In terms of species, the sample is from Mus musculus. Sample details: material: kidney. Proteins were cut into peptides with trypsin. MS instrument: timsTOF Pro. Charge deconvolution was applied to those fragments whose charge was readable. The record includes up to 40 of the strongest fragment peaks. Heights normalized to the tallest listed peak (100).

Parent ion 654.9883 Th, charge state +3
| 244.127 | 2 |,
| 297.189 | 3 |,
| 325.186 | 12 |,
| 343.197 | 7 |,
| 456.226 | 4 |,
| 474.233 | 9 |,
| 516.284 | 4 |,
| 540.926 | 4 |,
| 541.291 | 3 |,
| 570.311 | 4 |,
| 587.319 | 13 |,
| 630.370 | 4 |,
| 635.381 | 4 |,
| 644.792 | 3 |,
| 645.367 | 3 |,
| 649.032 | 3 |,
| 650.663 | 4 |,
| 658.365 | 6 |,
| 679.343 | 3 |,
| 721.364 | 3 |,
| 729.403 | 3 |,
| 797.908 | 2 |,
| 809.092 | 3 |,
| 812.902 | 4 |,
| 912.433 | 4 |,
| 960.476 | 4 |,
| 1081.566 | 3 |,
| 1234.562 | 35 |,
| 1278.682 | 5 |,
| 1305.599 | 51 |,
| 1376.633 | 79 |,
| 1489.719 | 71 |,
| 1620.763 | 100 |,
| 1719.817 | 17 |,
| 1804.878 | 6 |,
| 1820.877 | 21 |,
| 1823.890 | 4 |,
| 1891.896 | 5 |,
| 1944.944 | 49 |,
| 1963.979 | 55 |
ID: AATVMLAAGW[Dioxidation]THSSPAGFR
Match confidence: 85%
Mods: dioxidation on W10 | Matched intensity: 71% | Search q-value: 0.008 | Protein: Acyl-coenzyme A diphosphatase NUDT19 (Nudt19, P11930) | Protein positions: 10-28 | Taxon: Mus musculus | Measured neutral mass: 1961.943 Da | Order not shown by the fragments: G9-H12, S13-R19
Assignments:
b3: 244.127
b4-H2O: 325.186
b4: 343.197
b5-H2O: 456.226
b5: 474.233
b6: 587.319
y12-NH3^2: 644.792
b7: 658.365
y7: 721.364
b8: 729.403
y11: 1234.562
y12: 1305.599
y13: 1376.633
y14: 1489.719
y15: 1620.763
y16: 1719.817
y17: 1820.877
y18: 1891.896